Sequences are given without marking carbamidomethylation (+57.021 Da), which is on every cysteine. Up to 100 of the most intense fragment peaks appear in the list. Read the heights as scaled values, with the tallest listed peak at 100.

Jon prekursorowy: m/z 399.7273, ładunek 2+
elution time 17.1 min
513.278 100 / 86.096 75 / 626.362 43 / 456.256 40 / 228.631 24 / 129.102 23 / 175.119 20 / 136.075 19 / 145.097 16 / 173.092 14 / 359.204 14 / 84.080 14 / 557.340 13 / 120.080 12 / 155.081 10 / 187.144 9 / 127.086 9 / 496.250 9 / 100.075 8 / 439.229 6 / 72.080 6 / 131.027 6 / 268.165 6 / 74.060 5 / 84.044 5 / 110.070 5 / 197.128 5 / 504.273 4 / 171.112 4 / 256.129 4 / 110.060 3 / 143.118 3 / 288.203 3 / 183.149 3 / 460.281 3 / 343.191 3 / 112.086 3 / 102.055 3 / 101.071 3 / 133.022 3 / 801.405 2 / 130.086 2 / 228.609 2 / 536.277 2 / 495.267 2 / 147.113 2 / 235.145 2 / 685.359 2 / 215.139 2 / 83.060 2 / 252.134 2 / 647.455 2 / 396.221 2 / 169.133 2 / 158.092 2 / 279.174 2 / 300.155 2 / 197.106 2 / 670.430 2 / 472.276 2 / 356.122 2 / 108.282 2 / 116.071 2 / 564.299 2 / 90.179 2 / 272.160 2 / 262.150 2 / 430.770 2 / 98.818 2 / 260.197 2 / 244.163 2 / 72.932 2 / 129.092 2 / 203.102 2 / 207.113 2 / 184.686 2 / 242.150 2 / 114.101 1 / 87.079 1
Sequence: ATIGPPSR (very high)
Error: +0.6 ppm; Bonds covered: 6 of 7; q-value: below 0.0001; Source protein: Splicing factor, CC1 family protein (TGME49_312530, A0A125YMG0); Protein positions: 48-55; Species: Toxoplasma gondii; Neutral mass: 797.440 Da; Residues whose order the peaks leave open: A1-T2
Peak assignments:
y_1 175.119
y_2 262.150
y_3 359.204
y_4 456.256
y_4²⁺ 228.631
y_5 513.278
y_6 626.362
b_2 173.092
y_1-NH3 158.092
y_4-NH3 439.229
y_5-H2O 495.267
y_5-NH3 496.250
b_2-H2O 155.081
b_3-H2O 268.165
a_2 145.097
internal IG-CO 143.118
internal IG 171.112
internal TI-CO 187.144
internal TI-H2O 197.128
internal TI 215.139
internal GPP 252.134
internal TIG 272.160
immonium T 74.060
immonium L/I 86.096
immonium R-NH3 112.086

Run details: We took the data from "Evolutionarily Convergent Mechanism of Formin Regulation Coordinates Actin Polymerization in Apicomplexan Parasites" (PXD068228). This sample is of Toxoplasma gondii ME49 origin. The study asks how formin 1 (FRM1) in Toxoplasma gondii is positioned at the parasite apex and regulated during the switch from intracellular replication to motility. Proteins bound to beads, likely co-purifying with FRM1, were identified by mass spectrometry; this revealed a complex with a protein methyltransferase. Conditions of this sample: strain: ME49; extract: in-gel tryptic digest. The proteins were cleaved with trypsin. Which instrument? Orbitrap Eclipse.